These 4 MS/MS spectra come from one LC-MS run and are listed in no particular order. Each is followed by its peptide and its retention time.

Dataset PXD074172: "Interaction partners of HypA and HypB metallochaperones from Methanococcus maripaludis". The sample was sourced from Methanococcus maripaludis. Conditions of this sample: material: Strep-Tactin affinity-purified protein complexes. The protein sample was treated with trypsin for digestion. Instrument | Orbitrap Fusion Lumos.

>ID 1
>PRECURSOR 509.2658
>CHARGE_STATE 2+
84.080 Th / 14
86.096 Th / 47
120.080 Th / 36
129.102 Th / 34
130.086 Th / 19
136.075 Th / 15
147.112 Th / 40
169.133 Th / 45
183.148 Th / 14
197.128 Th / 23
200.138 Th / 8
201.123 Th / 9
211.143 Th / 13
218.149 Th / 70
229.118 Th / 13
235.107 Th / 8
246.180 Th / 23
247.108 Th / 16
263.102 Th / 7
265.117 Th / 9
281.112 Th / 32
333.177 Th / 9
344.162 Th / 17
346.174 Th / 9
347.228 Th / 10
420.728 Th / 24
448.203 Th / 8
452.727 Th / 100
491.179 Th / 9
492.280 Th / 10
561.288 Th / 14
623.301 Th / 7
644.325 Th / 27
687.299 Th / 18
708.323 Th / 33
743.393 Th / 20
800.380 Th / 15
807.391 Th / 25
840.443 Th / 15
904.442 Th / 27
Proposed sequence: IPVM[+15.9949]LDN[+0.9840]AK
Certainty: 99%
Matched peaks:
* 147.112 = y_1
* 218.149 = y_2
* 333.177 = y_3
* 448.203 = y_4
* 561.288 = y_5
* 708.323 = y_6
* 807.391 = y_7
* 904.442 = y_8
* 452.727 = y_8²⁺
* 211.143 = b_2
* 800.380 = b_7
* 129.102 = y_1-H2O
* 130.086 = y_1-NH3
* 200.138 = y_2-H2O
* 201.123 = y_2-NH3
* 644.325 = y_6-CH4SO
* 743.393 = y_7-CH4SO
* 840.443 = y_8-CH4SO
* 420.728 = y_8-CH4SO²⁺
* 183.148 = a_2
* 169.133 = internal PV-CO
* 197.128 = internal PV
* 229.118 = internal LD
* 344.162 = internal PVM[+15.9949]
* 491.179 = internal M[+15.9949]LDN[+0.9840]
* 687.299 = internal PVM[+15.9949]LDN[+0.9840]
* 84.080 = imm K-NH3
* 86.096 = imm L/I
Retention time: 36.2 min

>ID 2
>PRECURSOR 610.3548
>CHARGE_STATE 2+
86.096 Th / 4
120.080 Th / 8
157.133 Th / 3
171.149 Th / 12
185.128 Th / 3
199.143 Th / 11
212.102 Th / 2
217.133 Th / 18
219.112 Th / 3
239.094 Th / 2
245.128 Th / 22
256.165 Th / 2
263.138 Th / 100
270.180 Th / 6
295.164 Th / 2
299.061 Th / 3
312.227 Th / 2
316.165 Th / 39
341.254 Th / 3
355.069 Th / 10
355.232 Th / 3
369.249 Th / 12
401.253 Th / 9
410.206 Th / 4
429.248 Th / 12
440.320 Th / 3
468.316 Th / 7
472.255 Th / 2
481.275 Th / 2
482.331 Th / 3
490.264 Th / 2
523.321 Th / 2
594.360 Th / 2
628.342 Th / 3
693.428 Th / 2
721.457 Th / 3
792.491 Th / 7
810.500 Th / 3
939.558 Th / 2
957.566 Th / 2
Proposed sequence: VVIGVLGTAFPF
Certainty: 99%
Matched peaks:
* 263.138 = y_2
* 410.206 = y_3
* 199.143 = b_2
* 312.227 = b_3
* 369.249 = b_4
* 468.316 = b_5
* 810.500 = b_9
* 957.566 = b_10
* 245.128 = y_2-H2O
* 721.457 = b_8-H2O
* 792.491 = b_9-H2O
* 939.558 = b_10-H2O
* 171.149 = a_2
* 341.254 = a_4
* 440.320 = a_5
* 219.112 = internal AF
* 270.180 = internal VIG
* 316.165 = internal AFP
* 86.096 = imm L/I
* 120.080 = imm F
Retention time: 88.5 min

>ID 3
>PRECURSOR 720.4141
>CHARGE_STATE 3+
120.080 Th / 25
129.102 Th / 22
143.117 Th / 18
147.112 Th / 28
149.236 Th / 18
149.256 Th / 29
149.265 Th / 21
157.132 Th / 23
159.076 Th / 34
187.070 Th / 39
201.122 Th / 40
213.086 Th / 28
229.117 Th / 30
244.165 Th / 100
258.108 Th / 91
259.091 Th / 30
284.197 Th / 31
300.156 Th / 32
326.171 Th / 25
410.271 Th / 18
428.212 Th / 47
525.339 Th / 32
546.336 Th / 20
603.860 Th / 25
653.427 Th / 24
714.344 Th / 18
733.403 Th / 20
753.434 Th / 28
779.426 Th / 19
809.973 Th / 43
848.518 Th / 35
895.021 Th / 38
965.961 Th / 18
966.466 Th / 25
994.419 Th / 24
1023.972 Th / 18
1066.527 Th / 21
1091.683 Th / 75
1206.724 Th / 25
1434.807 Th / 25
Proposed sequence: N[+0.9840]AALGILADIDPDLIKPAIPK
Certainty: 98%
Matched peaks:
* 147.112 = y_1
* 244.165 = y_2
* 525.339 = y_5
* 653.427 = y_6
* 1091.683 = y_10
* 546.336 = y_10²⁺
* 1206.724 = y_11
* 603.860 = y_11²⁺
* 1434.807 = y_13
* 753.434 = y_14²⁺
* 809.973 = y_15²⁺
* 895.021 = y_17²⁺
* 187.070 = b_2
* 258.108 = b_3
* 428.212 = b_5
* 129.102 = y_1-H2O
* 159.076 = a_2
* 201.122 = internal DI-CO
* 213.086 = internal DP
* 229.117 = internal DI
* 284.197 = internal LGI
* 300.156 = internal LAD
* 326.171 = internal IDP
Retention time: 86.8 min

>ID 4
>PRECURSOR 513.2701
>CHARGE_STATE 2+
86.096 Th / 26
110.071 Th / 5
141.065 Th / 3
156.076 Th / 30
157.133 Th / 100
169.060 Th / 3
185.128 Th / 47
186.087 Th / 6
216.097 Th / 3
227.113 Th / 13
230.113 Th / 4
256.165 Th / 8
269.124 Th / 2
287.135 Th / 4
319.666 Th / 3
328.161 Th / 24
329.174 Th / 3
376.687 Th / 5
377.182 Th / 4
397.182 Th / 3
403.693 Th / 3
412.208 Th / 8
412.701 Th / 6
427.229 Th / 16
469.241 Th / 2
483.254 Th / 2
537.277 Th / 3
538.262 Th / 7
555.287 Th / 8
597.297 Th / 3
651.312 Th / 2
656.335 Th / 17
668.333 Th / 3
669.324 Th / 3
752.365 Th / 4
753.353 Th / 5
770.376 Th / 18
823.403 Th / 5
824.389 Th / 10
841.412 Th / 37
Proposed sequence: ALANTQVTAH
Certainty: 99%
Matched peaks:
* 156.076 = y_1
* 227.113 = y_2
* 328.161 = y_3
* 427.229 = y_4
* 555.287 = y_5
* 656.335 = y_6
* 770.376 = y_7
* 841.412 = y_8
* 185.128 = b_2
* 256.165 = b_3
* 537.277 = y_5-H2O
* 538.262 = y_5-NH3
* 319.666 = y_6-H2O²⁺
* 752.365 = y_7-H2O
* 753.353 = y_7-NH3
* 376.687 = y_7-H2O²⁺
* 377.182 = y_7-NH3²⁺
* 823.403 = y_8-H2O
* 824.389 = y_8-NH3
* 412.208 = y_8-H2O²⁺
* 412.701 = y_8-NH3²⁺
* 469.241 = y_9-NH3²⁺
* 157.133 = a_2
* 186.087 = internal AN
* 216.097 = internal NT
* 230.113 = internal TQ
* 269.124 = internal ANT-H2O
* 287.135 = internal ANT
* 86.096 = imm L/I
* 110.071 = imm H
Retention time: 27.9 min